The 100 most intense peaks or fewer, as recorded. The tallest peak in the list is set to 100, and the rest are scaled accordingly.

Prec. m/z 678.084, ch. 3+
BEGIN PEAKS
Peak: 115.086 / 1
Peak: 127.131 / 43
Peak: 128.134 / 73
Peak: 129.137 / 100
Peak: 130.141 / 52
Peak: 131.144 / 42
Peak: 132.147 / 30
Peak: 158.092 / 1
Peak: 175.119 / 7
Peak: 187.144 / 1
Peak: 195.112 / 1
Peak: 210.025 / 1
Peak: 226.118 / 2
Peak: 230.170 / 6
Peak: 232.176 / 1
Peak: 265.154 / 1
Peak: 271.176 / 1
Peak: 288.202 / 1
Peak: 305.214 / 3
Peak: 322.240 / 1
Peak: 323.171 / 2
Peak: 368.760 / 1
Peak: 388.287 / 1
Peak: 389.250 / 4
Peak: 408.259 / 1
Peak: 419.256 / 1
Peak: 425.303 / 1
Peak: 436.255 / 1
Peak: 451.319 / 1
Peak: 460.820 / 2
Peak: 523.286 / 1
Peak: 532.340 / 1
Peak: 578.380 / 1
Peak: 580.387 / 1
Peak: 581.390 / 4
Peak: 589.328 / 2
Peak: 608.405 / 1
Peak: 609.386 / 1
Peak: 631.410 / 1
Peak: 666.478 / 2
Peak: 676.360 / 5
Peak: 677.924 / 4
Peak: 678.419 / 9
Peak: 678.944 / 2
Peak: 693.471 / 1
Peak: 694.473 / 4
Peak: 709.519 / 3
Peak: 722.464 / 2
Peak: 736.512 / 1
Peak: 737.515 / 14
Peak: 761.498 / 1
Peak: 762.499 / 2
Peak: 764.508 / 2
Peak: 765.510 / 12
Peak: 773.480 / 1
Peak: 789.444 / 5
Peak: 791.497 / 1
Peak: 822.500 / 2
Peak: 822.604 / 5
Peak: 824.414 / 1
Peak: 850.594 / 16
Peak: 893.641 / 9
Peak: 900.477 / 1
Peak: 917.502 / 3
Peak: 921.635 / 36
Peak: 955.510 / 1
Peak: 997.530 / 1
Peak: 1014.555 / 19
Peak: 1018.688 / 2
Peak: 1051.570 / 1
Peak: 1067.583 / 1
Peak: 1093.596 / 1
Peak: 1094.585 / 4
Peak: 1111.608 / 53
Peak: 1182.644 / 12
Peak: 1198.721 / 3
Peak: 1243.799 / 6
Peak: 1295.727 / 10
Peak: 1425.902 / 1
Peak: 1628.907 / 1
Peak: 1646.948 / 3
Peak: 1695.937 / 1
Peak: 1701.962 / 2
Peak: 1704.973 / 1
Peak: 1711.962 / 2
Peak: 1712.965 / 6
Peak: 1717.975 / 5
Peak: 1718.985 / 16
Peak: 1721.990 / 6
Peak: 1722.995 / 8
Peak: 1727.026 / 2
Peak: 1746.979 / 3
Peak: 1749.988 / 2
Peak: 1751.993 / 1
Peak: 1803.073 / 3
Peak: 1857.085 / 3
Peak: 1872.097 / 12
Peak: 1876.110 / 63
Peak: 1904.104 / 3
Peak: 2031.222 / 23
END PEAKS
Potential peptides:
#1 (+304.21)-K(+304.21)LAPPQISAETLR - 0.99
PTMs: a TMTpro tag on the N-terminus and a TMTpro tag on K1 | Chemical formula: C79[13C]14H160N20[15N]4O25 | Calculated monoisotopic mass: 2031.2338 Da | Matched intensity: 71% | Bonds covered: 11 of 12 | Peptide ends: one end was not made by the enzyme | Order taken from the database: A9-E10
Peaks accounted for: 175.119: y1, 288.202: y2, 389.250: y3, 589.328: y5, 676.360: y6, 789.444: y7, 917.502: y8, 1014.555: y9, 1111.608: y10, 1182.644: y11, 1295.727: y12, 737.515: b1, 850.594: b2, 921.635: b3, 1018.688: b4, 1243.799: b6, 722.464: b8^2, 822.500: b10^2, 158.092: y1-17, 271.176: y2-17, 900.477: y8-17, 997.530: y9-17, 1093.596: y10-18, 1094.585: y10-17, 1425.902: b8-18, 1727.026: b11-18, 709.519: a1, 822.604: a2, 893.641: a3, 195.112: internal PP, 226.118: internal PQ, 323.171: internal PPQ, 436.255: internal PPQI, 523.286: internal PPQIS, 305.214: intact tag, 127.131: tag reporter, 128.134: tag reporter, 129.137: tag reporter, 130.141: tag reporter, 131.144: tag reporter, 132.147: tag reporter

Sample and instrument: Digestion was done with trypsin. MS instrument: Orbitrap Exploris 480. Multiply charged fragments may be listed at their singly charged m/z, since the data were charge-deconvoluted.